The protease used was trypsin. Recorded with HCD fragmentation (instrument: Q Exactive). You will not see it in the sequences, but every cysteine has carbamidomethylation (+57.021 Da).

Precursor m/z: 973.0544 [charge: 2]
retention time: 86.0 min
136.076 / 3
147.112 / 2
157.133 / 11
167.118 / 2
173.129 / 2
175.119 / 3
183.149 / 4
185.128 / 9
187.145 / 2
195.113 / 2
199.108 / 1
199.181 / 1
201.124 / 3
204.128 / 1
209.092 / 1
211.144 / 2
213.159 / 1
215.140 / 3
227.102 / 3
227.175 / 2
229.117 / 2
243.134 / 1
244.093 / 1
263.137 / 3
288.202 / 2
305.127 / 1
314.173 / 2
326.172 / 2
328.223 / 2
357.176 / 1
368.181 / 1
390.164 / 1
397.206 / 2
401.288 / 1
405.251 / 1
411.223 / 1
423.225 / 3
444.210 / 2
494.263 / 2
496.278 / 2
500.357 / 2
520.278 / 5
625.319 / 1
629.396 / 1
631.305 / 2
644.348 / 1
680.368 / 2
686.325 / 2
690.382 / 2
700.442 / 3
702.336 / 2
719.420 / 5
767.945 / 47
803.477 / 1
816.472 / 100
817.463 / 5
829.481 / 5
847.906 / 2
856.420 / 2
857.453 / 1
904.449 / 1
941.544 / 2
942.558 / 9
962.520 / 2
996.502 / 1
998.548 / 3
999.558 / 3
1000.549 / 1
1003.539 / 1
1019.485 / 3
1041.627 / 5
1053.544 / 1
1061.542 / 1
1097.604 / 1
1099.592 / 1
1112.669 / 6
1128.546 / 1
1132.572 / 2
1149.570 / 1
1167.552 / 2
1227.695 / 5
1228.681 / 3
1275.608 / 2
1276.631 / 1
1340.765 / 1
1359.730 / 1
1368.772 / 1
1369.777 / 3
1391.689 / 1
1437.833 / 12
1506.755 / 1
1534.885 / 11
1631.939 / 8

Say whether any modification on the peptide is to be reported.
No modifications to list.

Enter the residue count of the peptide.
Residue count: 18.

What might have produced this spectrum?
AIEPPPLDAVIEAEVLLR
How sure: very strong
Competing matches: none

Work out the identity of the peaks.
y15(2+) (816.472) | y14(2+) (767.945) | y13 (1437.833) | a2 (157.133) | y14 (1534.885) | b2 (185.128) | y8 (942.558) | y15 (1631.939) | y10 (1112.669) | y11 (1227.695) | y7 (829.481) | y13(2+) (719.420) | y9 (1041.627) | int. PPPLD (520.278) | int. PL-CO (183.149) | int. LD-CO (201.124) | int. PPLD (423.225) | y1 (175.119) | int. IE-CO (215.140) | int. EP (227.102) | y6 (700.442) | int. PP (195.113) | int. PL (211.144) | int. LD (229.117) | b3 (314.173) | int. PLDA (397.206) | b2-H2O (167.118) | int. LL (227.175) | y4 (500.357) | int. PLDAV (496.278) | int. PPLDA (494.263) | int. PLD (326.172) | y2 (288.202) | int. PPPL (405.251) | int. EP-CO (199.108) | int. LL-CO (199.181) | y3 (401.288) | b4 (411.223) | int. EP-H2O (209.092) | y12 (1340.765) | int. IE (243.134) | y5 (629.396) | b10 (1003.539) | int. VI (213.159)

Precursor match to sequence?
Calculated m/z: 973.0539; error: +0.5 ppm.

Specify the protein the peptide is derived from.
RNA helicase (PSYICH_LOCUS7741, A0A9P0CNC9), residues 821 to 838.